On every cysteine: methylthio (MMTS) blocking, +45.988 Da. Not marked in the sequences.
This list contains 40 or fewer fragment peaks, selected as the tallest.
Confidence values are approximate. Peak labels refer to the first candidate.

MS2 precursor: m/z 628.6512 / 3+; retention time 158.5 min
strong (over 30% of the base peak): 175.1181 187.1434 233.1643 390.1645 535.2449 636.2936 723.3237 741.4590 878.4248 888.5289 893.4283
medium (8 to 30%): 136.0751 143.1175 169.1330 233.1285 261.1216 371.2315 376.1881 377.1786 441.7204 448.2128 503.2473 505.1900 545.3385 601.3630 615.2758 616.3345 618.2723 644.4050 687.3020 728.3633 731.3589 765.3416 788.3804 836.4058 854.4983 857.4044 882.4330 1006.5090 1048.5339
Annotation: y7 (723.3237), y9 (893.4283), y5 (535.2449), b5 (636.2936), y1 (175.1181), int. PYE (390.1645), a2 (233.1643), b7 (878.4248), b6 (765.3416), int. PYEI (503.2473), immonium Y (136.0751), y4 (448.2128), int. DPYE (505.1900), y10 (1006.5090), int. PY-CO (233.1285), int. PY (261.1216), b9 (1048.5339), y8 (836.4058), int. PYEIL (616.3345), y3 (377.1786), b3 (376.1881)
Putative peptide: LFDPYEILGISTSASDR, near certain
Modified residues: none
Elemental formula: C84H130N20O29
Precursor mass error: +0.3 ppm
Cleavages seen: 11 of 16
Taxon: Saccharomyces cerevisiae
Neutral mass: 1882.932 Da
Residues the ladder does not order: L1-D3, P4-Y5, S11-T12, S15-D16

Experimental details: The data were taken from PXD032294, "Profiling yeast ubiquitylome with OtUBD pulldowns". The sample was sourced from Saccharomyces cerevisiae. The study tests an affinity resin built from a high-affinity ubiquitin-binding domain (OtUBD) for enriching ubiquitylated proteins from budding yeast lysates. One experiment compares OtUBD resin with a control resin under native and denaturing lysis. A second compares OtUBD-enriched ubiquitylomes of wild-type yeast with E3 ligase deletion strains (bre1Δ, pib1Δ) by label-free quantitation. Sample details: material: whole cell lysate, affinity pulldown eluate; medium: YPD; time: mid-exponential phase. The proteins were cleaved with trypsin. Data were collected on Q Exactive.